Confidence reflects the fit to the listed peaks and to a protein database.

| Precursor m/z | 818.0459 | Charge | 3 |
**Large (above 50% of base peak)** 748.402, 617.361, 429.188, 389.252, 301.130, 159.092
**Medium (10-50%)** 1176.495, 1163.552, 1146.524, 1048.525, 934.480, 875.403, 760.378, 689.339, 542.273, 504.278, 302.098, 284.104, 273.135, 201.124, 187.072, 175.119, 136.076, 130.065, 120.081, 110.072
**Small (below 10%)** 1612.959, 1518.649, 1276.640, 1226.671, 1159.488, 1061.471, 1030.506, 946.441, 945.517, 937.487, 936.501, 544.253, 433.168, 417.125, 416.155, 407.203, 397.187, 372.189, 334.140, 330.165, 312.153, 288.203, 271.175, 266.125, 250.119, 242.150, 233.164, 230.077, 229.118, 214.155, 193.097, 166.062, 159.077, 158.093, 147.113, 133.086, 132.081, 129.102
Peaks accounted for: 748.40 is y6 | 159.09 is immonium W | 617.36 is y5 | 301.13 is b2 | 389.25 is y3 | 429.19 is b3 | 1163.55 is y9 | 504.28 is y4 | 120.08 is immonium F | 175.12 is y1 | 1176.50 is b10 | 934.48 is y7 | 1048.53 is y8 | 875.40 is b7 | 1146.52 is y9-NH3 | 542.27 is b4 | 689.34 is b5 | 136.08 is immonium Y | 760.38 is b6 | 187.07 is AD internal | 110.07 is immonium H | 302.10 is DAD internal | 273.14 is a2 | 201.12 is DI-CO internal | 288.20 is y2 | 229.12 is DI internal | 417.13 is DADD internal | 266.13 is HQ internal | 946.44 is b8 | 334.14 is FAD internal | 1518.65 is b13 | 1061.47 is b9 | 159.08 is AD-CO internal | 230.08 is DN internal | 242.15 is QL internal | 271.18 is y2-NH3 | 158.09 is y1-NH3 | 1030.51 is y8-H2O | 416.16 is DNW internal | 330.17 is LDT internal | 312.15 is LDT-H2O internal | 1276.64 is y10 | 214.16 is QL-CO internal
Call: YHQLFADADDIDNWMLDTLR (prob. 99%)
PTMs: none
Molecular formula: C109H158N28O35S
Theoretical neutral mass: 2451.1165 Da
Precursor mass error: -0.3 ppm
Share of listed intensity explained: 88%
Backbone bonds with an ion: 18 of 19
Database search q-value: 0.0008

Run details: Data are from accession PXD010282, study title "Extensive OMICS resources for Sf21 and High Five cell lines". Species in the dataset: Spodoptera frugiperda and Trichoplusia ni. Conditions of this sample: strain: Sf21; material: cells; extract: tryptic peptides, high pH reversed-phase prefractionated; method: MaxQuant Andromeda peak list, HCD FTMS. Digest: trypsin. The peak lists were processed by MaxQuant, which moves fragments of known charge to their 1+ m/z.